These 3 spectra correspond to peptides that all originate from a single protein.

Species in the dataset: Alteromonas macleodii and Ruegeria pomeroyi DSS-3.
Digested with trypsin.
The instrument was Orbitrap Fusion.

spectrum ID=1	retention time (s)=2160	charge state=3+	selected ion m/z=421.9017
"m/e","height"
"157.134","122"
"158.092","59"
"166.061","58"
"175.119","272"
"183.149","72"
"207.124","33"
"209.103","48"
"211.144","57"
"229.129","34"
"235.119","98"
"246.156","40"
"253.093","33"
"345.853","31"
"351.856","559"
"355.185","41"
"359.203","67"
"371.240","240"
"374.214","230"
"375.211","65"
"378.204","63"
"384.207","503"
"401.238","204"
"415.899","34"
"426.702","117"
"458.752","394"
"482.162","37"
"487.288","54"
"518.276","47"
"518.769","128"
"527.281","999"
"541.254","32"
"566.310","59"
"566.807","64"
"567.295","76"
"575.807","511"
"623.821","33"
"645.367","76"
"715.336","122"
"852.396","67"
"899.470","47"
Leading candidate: LPHDRGTLGAAR [0.99]
Marked peaks: y(1)-NH3 (158.092) | y(1) (175.119) | a(2) (183.149) | internal PH-CO (207.124) | b(2) (211.144) | y(2)-NH3 (229.129) | internal PH (235.119) | y(2) (246.156) | internal HD (253.093) | y(10)^3 (351.856) | y(4) (374.214) | y(11)^3 (384.207) | y(8)^2 (401.238) | parent-H2O^3 (415.899) | y(9)^2 (458.752) | y(10)-H2O^2 (518.276) | y(10)-NH3^2 (518.769) | y(10)^2 (527.281) | y(11)-H2O^2 (566.807) | y(11)-NH3^2 (567.295) | y(11)^2 (575.807) | y(7) (645.367) | y(9)-NH3 (899.470)

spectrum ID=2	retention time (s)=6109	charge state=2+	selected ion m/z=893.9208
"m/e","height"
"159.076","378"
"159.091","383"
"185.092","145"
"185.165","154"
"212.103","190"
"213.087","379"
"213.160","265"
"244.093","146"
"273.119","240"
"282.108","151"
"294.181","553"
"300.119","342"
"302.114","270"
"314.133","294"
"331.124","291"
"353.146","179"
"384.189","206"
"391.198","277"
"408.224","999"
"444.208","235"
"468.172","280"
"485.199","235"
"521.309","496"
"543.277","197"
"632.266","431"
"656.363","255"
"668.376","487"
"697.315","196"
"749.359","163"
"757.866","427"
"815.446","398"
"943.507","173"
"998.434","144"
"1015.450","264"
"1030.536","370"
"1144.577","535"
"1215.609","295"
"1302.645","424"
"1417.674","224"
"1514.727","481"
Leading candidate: SANPDSANSQFFINFK [0.99]
Marked peaks: b(2) (159.076) | internal PD-CO (185.092) | internal NP (212.103) | internal PD (213.087) | b(3) (273.119) | internal PDS-H2O (282.108) | y(2) (294.181) | internal PDS (300.119) | b(4)-NH3 (353.146) | y(3)-NH3 (391.198) | y(3) (408.224) | b(5)-NH3 (468.172) | b(5) (485.199) | y(4) (521.309) | y(5) (668.376) | y(13)-NH3^2 (749.359) | y(13)^2 (757.866) | y(6) (815.446) | y(7) (943.507) | y(8) (1030.536) | y(9) (1144.577) | y(10) (1215.609) | y(11) (1302.645) | y(12) (1417.674) | y(13) (1514.727)

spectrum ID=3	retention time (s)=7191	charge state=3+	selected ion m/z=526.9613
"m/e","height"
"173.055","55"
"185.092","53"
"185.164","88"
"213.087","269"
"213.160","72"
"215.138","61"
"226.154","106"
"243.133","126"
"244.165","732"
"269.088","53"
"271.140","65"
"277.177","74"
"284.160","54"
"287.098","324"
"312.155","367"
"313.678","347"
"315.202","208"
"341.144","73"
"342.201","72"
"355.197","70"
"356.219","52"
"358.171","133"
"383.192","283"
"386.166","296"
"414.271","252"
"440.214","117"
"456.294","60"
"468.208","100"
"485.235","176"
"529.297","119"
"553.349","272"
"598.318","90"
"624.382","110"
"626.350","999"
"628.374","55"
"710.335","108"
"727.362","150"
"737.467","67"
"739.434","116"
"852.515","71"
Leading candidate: DGNVVIELLPDVAPK [0.99]
Marked peaks: b(2) (173.055) | internal PD-CO (185.092) | internal VI-CO (185.164) | internal PD (213.087) | internal VI (213.160) | internal IE-CO (215.138) | y(2)-H2O (226.154) | internal IE (243.133) | y(2) (244.165) | b(3)-H2O (269.088) | internal GNV (271.140) | b(3) (287.098) | internal PDV (312.155) | y(6)^2 (313.678) | y(3) (315.202) | internal VIE (342.201) | internal IEL (356.219) | a(4) (358.171) | internal PDVA (383.192) | b(4) (386.166) | y(4) (414.271) | b(5)-NH3 (468.208) | b(5) (485.235) | y(5) (529.297) | b(6) (598.318) | y(6) (626.350) | b(7)-NH3 (710.335) | b(7) (727.362) | y(7) (739.434) | y(8) (852.515)

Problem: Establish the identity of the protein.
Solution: Peptidyl-prolyl cis-trans isomerase (SPO2234, Q5LR95, Ruegeria pomeroyi).

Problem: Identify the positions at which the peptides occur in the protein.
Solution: DGNVVIELLPDVAPK (17-31), LPHDRGTLGAAR (95-106), SANPDSANSQFFINFK (107-122).

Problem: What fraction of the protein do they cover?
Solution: Coverage by residue: 43 of 168 (26%).